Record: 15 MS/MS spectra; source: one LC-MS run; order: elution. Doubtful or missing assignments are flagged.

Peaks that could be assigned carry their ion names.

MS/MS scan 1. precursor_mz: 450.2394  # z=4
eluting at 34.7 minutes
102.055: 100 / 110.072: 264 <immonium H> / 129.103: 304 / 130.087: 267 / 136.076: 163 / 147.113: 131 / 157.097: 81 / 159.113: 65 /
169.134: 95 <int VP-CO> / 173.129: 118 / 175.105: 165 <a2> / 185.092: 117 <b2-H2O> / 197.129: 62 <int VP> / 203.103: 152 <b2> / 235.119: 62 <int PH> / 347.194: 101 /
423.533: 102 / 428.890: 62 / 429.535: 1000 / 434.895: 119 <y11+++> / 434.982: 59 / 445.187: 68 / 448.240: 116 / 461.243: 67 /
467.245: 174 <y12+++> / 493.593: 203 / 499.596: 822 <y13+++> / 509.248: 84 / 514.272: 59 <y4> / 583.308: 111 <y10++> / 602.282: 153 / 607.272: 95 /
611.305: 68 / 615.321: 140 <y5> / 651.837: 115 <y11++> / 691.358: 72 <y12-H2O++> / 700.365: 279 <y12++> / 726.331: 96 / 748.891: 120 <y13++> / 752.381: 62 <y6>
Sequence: TTVPPHSVQVHTTTHR (almost certain)
Calculated mass: 1796.9282 Da
Explained intensity: 46%
Backbone bonds with an ion: 8 of 15
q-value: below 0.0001
Precursor neutral mass: 1796.928 Da
Likely also present: M[+15.9949]GEYKDYTAEK (3+), giving y1 147.113, y3 347.194, y4 448.240, y5 611.305, y6 726.331

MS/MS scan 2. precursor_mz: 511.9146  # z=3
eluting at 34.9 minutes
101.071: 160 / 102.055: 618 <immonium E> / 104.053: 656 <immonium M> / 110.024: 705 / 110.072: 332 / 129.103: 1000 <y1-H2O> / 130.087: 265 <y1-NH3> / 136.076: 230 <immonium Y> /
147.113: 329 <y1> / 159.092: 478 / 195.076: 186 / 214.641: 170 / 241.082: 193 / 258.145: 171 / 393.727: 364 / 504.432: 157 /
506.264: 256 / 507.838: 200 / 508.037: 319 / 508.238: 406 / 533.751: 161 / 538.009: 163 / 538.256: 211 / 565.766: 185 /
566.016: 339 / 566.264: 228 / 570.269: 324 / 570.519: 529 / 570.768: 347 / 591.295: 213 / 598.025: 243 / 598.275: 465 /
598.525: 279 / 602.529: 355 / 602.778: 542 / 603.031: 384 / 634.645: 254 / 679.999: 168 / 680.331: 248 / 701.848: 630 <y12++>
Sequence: MGEYKDYTAEKAK (less likely) / MGEYKDYAAEKTK (less likely)
Another sequence also explains some of the peaks.
Precursor neutral mass: 1532.722 Da

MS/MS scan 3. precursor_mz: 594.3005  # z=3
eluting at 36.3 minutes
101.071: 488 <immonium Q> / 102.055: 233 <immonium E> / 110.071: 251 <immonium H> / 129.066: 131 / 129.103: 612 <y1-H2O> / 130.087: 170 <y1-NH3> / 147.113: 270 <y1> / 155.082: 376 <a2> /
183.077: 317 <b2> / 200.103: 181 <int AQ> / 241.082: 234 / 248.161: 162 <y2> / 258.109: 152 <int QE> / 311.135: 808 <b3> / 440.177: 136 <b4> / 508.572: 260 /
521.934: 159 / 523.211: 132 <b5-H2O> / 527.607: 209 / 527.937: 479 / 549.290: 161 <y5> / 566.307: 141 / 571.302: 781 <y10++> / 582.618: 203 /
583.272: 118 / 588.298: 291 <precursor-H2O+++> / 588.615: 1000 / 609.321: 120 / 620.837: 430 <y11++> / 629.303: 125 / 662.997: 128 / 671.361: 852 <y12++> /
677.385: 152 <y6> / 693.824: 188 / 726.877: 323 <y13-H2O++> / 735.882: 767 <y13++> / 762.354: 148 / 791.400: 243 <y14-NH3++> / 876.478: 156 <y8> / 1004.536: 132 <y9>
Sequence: [-17.0265]-QAQETVHQAQKETATK (almost certain)
Calculated mass: 1779.8751 Da
Explained intensity: 70%
Backbone bonds with an ion: 11 of 15
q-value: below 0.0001
Precursor neutral mass: 1779.880 Da

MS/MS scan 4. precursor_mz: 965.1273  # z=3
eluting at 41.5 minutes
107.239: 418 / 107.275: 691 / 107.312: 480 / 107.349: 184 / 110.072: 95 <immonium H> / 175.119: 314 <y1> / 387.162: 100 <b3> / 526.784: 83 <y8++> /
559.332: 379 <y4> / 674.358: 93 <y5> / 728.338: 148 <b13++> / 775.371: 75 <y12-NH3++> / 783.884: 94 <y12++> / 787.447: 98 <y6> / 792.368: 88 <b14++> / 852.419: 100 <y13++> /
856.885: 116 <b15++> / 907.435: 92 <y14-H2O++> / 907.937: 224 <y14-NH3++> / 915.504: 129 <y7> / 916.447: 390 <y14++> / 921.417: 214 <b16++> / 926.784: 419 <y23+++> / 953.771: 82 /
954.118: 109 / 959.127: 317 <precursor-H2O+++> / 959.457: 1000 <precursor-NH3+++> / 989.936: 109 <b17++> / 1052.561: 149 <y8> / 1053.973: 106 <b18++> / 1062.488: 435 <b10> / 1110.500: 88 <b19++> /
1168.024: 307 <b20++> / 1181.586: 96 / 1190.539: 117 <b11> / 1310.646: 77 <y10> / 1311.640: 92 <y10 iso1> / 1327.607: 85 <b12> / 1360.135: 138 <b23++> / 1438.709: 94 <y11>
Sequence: DRDFSVGVADQHQQEEHQLDQQKR (almost certain)
Calculated mass: 2892.3499 Da
Explained intensity: 76%
Backbone bonds with an ion: 14 of 23
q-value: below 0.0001
Precursor neutral mass: 2892.360 Da

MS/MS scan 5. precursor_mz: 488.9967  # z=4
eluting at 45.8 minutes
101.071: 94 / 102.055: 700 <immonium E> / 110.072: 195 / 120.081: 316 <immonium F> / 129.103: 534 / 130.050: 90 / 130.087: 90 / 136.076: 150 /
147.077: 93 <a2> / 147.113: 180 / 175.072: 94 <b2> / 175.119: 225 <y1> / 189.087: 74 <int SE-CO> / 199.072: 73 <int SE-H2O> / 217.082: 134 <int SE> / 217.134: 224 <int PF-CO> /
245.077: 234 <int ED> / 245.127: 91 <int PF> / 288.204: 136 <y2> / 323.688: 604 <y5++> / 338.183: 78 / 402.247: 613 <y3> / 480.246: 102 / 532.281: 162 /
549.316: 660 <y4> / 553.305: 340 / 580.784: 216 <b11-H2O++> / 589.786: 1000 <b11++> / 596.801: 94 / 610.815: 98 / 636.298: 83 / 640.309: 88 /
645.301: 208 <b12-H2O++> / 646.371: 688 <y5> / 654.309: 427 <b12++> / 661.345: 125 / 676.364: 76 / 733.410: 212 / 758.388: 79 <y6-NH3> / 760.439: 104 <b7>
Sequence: SSSRKTISSEDEPFNLR (almost certain)
Calculated mass: 1951.9599 Da
Explained intensity: 71%
Backbone bonds with an ion: 8 of 16
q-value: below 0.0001
Precursor neutral mass: 1951.958 Da

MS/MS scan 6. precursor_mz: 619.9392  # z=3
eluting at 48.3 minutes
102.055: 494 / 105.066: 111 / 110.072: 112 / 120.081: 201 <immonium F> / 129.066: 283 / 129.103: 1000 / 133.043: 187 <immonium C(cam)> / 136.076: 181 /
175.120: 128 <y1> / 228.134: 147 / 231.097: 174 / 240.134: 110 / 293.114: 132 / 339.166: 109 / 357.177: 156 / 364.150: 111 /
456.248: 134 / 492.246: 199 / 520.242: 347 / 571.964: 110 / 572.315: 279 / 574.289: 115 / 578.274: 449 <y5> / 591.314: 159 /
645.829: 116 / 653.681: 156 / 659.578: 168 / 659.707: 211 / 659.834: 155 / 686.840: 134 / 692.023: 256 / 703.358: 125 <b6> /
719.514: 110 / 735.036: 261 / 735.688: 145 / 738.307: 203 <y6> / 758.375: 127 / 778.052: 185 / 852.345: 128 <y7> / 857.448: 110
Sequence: FKGPC[+57.0215]LSDTNC[+57.0215]GSVC[+57.0215]R (highly likely)
Calculated mass: 1856.7968 Da
Explained intensity: 18%
Backbone bonds with an ion: 5 of 15
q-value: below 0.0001
Precursor neutral mass: 1856.796 Da

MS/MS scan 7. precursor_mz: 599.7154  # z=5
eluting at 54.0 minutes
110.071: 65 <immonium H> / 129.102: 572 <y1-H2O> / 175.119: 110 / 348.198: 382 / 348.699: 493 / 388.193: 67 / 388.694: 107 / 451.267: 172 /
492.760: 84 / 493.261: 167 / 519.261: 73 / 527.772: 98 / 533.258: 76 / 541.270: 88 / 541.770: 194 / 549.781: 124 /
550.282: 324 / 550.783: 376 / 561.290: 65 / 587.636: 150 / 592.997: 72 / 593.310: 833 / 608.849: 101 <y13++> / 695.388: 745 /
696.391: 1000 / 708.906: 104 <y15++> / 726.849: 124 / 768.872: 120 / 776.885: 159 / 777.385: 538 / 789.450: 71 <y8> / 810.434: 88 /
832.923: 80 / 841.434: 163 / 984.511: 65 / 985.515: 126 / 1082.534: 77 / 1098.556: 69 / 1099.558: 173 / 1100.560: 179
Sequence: HQEENKGNDKPSTISLATAAIADKAVSAK (about even)
Precursor neutral mass: 2993.541 Da

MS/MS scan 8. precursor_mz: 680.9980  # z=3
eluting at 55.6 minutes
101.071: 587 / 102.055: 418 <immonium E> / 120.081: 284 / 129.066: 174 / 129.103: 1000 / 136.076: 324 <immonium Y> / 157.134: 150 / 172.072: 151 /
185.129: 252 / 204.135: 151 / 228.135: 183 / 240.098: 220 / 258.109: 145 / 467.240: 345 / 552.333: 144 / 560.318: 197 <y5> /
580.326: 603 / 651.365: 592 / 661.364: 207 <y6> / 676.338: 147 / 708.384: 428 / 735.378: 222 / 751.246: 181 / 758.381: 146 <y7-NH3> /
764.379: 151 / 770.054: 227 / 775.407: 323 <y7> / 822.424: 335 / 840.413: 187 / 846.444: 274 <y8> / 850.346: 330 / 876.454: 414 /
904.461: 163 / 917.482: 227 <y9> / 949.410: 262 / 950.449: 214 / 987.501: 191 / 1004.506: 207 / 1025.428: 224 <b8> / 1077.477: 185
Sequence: YKC[+57.0215]SLEEDVAANTTGNLR (highly likely)
Calculated mass: 2039.9582 Da
Explained intensity: 21%
Backbone bonds with an ion: 6 of 17
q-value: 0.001
Precursor neutral mass: 2039.972 Da
Likely also present: RFYLAGNQEQEFLKYQQQQQGGSQSQKGK (5+), giving y2 204.135, b3 467.240, b4 580.326, b5 651.365, b6 708.384, b7 822.424, y9 876.454

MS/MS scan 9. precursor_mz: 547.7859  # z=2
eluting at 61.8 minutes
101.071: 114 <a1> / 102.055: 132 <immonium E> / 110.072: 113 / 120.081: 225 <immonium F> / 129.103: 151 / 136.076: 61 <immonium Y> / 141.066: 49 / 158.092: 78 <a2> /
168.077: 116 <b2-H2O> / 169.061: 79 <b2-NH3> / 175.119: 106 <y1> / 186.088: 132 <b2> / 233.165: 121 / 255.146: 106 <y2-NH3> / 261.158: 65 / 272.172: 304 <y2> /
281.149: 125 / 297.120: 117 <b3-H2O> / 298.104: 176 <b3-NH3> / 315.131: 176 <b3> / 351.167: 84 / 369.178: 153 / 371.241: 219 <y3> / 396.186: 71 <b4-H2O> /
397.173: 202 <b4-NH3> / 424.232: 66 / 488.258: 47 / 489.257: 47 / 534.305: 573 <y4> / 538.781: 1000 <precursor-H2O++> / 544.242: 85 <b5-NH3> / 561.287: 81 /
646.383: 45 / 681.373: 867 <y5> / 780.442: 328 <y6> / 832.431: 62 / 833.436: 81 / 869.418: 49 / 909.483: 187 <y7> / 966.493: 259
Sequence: QGEVFYVPR (almost certain)
Calculated mass: 1093.5556 Da
Explained intensity: 77%
Backbone bonds with an ion: 7 of 8
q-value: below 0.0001
Precursor neutral mass: 1093.557 Da

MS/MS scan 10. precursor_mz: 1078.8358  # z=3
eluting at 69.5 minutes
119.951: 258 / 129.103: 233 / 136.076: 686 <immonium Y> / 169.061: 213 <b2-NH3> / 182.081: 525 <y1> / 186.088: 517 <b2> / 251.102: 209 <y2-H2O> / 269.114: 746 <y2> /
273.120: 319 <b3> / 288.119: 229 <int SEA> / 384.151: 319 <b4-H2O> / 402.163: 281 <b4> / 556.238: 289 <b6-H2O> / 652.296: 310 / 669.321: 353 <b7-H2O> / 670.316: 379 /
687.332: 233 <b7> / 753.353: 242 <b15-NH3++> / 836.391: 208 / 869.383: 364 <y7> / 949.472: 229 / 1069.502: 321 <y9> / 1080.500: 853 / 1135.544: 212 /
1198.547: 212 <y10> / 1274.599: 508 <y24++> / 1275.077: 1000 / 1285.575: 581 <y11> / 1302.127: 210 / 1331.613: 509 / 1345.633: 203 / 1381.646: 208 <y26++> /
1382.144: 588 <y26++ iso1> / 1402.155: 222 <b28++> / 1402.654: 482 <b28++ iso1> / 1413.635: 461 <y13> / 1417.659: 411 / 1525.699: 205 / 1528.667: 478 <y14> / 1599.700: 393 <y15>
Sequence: ANSEATLGTYKGNSQLADGASESLHVSNYSY (almost certain)
Calculated mass: 3233.4749 Da
Explained intensity: 66%
Backbone bonds with an ion: 15 of 30
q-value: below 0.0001
Precursor neutral mass: 3233.486 Da

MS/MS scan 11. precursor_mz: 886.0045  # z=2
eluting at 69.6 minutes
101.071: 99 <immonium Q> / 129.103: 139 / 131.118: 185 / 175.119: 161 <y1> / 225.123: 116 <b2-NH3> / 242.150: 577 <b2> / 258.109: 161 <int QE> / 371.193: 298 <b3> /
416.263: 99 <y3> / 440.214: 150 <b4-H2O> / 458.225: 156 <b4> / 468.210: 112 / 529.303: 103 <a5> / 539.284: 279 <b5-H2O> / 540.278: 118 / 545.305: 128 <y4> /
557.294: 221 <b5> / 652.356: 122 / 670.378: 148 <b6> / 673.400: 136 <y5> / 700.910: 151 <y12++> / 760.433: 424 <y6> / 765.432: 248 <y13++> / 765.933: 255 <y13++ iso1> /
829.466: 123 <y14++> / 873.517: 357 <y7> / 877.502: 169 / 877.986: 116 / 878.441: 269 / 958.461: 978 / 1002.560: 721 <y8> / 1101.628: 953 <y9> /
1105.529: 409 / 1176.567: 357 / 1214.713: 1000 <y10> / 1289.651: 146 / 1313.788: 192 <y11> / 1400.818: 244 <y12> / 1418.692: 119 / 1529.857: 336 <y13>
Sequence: LQESVIVEISKEQIR (almost certain)
Calculated mass: 1769.9887 Da
Explained intensity: 71%
Backbone bonds with an ion: 13 of 14
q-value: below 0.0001
Precursor neutral mass: 1769.994 Da

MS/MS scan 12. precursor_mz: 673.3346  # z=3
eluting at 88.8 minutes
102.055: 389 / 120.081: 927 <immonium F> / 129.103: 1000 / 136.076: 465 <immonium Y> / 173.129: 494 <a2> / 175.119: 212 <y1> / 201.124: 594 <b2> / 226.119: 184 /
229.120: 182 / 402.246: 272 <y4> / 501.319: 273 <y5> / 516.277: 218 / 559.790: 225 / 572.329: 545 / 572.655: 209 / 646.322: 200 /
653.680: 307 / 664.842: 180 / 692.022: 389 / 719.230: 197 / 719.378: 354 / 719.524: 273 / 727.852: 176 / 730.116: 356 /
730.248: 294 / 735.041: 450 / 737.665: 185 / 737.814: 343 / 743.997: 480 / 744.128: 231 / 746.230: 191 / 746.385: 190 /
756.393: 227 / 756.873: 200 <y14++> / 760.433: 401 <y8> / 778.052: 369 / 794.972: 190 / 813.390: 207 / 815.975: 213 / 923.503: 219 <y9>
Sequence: SLASFPQGC[+57.0215]FYSTAVGGLR (highly likely)
Calculated mass: 2016.9727 Da
Explained intensity: 31%
Backbone bonds with an ion: 7 of 18
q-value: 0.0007
Precursor neutral mass: 2016.982 Da

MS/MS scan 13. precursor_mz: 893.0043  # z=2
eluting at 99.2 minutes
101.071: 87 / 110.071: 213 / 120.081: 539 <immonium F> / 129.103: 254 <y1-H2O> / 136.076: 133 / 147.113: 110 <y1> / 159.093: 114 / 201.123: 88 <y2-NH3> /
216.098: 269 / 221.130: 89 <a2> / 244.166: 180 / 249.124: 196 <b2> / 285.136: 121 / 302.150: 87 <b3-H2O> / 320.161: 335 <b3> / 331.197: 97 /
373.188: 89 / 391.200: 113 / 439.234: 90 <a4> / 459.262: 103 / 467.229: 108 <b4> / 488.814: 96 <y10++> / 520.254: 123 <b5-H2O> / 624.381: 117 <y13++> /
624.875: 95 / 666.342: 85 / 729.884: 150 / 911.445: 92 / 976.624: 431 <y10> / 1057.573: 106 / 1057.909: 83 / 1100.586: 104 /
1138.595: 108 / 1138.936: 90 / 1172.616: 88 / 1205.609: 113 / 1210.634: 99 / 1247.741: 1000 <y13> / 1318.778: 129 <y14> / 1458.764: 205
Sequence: TFAFAPSSPPLPVIAAAK (highly likely)
Calculated mass: 1783.9873 Da
Explained intensity: 56%
Backbone bonds with an ion: 6 of 17
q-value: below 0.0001
Precursor neutral mass: 1783.994 Da

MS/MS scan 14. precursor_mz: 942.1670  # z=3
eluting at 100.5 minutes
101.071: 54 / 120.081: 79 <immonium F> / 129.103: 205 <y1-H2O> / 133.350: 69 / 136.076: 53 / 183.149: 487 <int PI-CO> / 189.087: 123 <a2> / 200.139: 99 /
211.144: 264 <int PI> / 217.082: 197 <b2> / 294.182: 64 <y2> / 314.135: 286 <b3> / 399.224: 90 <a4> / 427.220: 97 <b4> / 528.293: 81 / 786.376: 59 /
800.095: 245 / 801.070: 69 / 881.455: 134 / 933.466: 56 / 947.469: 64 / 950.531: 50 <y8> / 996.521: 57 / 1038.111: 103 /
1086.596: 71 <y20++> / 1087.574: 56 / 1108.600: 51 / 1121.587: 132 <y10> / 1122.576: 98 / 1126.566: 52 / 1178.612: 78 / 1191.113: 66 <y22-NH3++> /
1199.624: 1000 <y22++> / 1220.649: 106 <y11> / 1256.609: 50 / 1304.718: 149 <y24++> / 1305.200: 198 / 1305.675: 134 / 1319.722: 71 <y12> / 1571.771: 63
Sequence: SEPIPEANDEPVKVVVGNSLEDIVFK (highly likely)
Calculated mass: 2823.4542 Da
Explained intensity: 65%
Backbone bonds with an ion: 9 of 25
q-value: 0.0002
Precursor neutral mass: 2823.479 Da

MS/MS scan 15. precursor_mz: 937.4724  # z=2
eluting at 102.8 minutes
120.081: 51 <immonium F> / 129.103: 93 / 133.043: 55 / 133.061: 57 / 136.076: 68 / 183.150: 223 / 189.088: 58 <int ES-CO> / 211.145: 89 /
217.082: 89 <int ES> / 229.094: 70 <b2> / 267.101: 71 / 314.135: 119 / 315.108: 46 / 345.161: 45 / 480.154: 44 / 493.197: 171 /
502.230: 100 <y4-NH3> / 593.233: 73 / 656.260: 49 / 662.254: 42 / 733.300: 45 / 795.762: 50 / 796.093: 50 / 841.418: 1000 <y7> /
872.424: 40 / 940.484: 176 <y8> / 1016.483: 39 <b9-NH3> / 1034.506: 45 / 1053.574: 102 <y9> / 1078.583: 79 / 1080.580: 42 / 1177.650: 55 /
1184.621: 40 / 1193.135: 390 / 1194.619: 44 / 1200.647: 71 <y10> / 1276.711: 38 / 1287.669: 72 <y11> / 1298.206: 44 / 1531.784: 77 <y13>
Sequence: NNNPFSFLVPPQESQR (highly likely)
Calculated mass: 1872.9119 Da
Explained intensity: 46%
Backbone bonds with an ion: 7 of 15
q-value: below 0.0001
Precursor neutral mass: 1872.930 Da

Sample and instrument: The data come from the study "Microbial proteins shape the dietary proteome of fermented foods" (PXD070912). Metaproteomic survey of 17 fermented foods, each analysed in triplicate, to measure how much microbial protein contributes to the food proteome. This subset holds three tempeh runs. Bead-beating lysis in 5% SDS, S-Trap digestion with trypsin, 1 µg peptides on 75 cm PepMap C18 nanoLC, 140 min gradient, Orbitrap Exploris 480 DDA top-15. Sample conditions: material: tempeh; extract: SDS lysate, S-Trap tryptic peptides. The sample was digested using trypsin. Spectra from Orbitrap Exploris 480, fragmentation method HCD.